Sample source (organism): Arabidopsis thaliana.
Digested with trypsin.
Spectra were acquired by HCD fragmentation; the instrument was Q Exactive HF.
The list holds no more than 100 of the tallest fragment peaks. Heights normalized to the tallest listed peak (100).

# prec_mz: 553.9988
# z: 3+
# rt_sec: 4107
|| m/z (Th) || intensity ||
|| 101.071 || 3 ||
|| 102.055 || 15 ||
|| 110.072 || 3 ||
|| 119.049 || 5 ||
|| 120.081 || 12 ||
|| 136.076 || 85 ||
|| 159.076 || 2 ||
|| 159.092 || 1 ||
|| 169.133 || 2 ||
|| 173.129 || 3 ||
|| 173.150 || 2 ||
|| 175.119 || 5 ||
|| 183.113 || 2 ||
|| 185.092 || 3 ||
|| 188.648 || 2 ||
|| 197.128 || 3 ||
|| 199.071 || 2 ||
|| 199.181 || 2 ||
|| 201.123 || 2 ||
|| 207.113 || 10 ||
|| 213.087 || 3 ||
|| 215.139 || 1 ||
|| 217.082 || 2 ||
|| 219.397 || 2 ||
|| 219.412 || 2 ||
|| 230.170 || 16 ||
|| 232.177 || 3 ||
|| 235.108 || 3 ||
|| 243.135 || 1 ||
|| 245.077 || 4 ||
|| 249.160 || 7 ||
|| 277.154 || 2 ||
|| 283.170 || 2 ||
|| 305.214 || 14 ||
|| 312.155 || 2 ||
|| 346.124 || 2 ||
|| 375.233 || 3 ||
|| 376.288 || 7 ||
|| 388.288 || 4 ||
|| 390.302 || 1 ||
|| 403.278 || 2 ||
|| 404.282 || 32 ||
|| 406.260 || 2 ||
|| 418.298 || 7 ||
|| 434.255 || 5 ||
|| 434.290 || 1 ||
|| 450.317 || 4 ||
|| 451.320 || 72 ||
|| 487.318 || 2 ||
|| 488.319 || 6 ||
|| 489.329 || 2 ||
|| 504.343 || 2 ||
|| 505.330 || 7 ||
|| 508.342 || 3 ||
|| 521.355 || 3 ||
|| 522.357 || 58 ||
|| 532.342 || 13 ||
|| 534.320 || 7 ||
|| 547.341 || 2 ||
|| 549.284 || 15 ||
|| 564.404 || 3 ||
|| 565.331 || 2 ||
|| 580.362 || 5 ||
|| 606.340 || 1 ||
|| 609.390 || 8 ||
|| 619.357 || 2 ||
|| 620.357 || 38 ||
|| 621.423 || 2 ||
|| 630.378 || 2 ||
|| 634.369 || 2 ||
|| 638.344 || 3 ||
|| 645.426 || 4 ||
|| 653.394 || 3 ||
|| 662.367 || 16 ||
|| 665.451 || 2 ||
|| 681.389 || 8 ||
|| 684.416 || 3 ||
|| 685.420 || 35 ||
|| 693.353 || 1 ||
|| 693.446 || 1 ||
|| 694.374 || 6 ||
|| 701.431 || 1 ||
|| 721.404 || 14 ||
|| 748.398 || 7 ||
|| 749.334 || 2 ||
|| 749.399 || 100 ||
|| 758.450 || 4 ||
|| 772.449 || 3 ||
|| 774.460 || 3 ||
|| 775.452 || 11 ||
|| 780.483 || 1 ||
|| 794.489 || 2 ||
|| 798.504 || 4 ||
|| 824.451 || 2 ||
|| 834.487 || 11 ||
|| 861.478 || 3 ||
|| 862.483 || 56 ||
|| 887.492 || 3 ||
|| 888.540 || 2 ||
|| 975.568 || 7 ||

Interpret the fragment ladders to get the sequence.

Precursor (3+) at m/z 553.9988: neutral mass 1658.975 Da.

The y series is read from the C-terminus and starts from water plus a proton (19.018):
y1 451.320: +432.302 = K(+304.21)
y2 522.357: +71.037 = A
y3 685.420: +163.063 = Y
y4 798.504: +113.084 = L/I
Taking the last y ion from MH+ leaves 861.48 = unidentified residues

The b ladder begins at 1.007 (a proton) and is read from the N-terminus:
b1 404.282: +403.275 = V with the terminal +304.21
b2 505.330: +101.048 = T
b3 620.357: +115.027 = D
b4 749.399: +129.042 = E
b5 862.483: +113.084 = L/I
b6 975.568: +113.085 = L/I
Last b ion to MH+ minus water: 666.40 = unidentified residues

For the matched peptide, (tmtpro)-VTDELIYAK(tmtpro), the calculated mass is 1658.974 Da. Caveat: nothing in these steps tells L from I.

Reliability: 0.99
Ion assignments: immonium E (102.055), immonium Y (136.076), int TD-H2O (199.071), int YA-CO (207.113), int EL-CO (215.139), int TD (217.082), int YA (235.108), int EL (243.135), int DE (245.077), int IY-CO (249.160), int IY (277.154), intact tag (305.214), int TDE (346.124), a(1) (376.288), b(1) (404.282), y(1)-NH3 (434.290), y(1) (451.320), b(2)-H2O (487.318), y(2)-H2O (504.343), b(2) (505.330), y(2) (522.357), b(3) (620.357), y(3) (685.420), a(4) (721.404), b(4) (749.399), y(4) (798.504), a(5) (834.487), b(5) (862.483), b(6) (975.568)
Likely co-fragmented peptide: (tmtpro)-VQIEEGNVLSIR (3+, m/z 554.32): y(1) (175.119), y(3) (375.233), y(4) (488.319), b(2) (532.342), b(3) (645.426), y(6) (701.431), y(7) (758.450), y(8) (887.492)